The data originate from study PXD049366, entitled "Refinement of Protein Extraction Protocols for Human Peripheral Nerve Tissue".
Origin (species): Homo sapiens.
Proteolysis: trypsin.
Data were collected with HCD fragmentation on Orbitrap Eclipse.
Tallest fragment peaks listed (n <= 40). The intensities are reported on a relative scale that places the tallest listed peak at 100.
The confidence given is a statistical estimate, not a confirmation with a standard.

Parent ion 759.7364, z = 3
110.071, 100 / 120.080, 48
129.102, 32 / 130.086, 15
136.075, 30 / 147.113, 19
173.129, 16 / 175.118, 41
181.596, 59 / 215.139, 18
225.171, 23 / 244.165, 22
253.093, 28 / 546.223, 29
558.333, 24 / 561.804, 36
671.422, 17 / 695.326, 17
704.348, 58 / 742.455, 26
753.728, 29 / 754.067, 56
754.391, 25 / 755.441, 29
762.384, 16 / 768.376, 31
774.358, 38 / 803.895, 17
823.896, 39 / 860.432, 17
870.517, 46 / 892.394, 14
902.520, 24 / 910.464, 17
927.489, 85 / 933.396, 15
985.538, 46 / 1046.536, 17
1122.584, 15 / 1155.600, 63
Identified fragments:
175.118,y1
558.333,y5
671.422,y6
742.455,y7
870.517,y8
985.538,y9
1122.584,y10
561.804,y10^2
755.441,b7
927.489,b9
1155.600,b11
704.348,b13^2
768.376,b14^2
803.895,b15^2
860.432,b16^2
910.464,b9-NH3
753.728,precursor-H2O^3
754.067,precursor-NH3^3
215.139,int. IT
253.093,int. DH
110.071,H immonium
Best match: RIVITGDGDIDHDQALAQAIR
Confidence: fairly confident
Other possibilities: none
Elemental formula: C96H161N31O33 | Bonds covered: 9 of 20 | Source protein: Band 4.1-like protein 2 (EPB41L2, O43491) | Taxon: Homo sapiens | Order not shown by the fragments: R1-D7, G8-D9, I10-D11, A17-I20